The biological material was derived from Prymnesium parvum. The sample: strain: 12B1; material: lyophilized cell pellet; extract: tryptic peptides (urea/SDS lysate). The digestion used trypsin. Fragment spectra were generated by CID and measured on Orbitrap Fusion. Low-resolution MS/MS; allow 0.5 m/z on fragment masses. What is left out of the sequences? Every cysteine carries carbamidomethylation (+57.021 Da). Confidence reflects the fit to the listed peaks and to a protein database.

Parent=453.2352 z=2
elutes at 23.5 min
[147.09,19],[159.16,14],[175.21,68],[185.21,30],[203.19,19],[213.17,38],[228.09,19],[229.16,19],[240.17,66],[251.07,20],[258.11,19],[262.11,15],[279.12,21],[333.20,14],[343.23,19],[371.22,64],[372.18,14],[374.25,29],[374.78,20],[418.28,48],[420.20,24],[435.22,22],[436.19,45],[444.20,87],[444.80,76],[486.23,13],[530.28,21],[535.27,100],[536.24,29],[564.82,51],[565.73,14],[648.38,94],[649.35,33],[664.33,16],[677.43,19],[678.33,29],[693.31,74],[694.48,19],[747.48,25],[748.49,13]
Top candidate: GTVIDSASR (99%)
Modified residues: none
Theoretical neutral mass: 904.4614 Da
Mass error: -6.1 ppm
Matched intensity: 54%
Species: Prymnesium parvum
Precursor neutral mass: 904.456 Da
Order taken from the database: G1-T2
Peak annotations: 159.16 [b2], 175.21 [y1], 240.17 [b3-H2O], 258.11 [b3], 262.11 [y2], 333.20 [y3], 343.23 [a4], 371.22 [b4], 372.18 [b4 13C], 374.25 [y7^2], 420.20 [y4], 444.20 [precursor-H2O^2], 486.23 [b5], 535.27 [y5], 536.24 [y5 13C], 648.38 [y6], 649.35 [y6 13C], 747.48 [y7], 748.49 [y7 13C]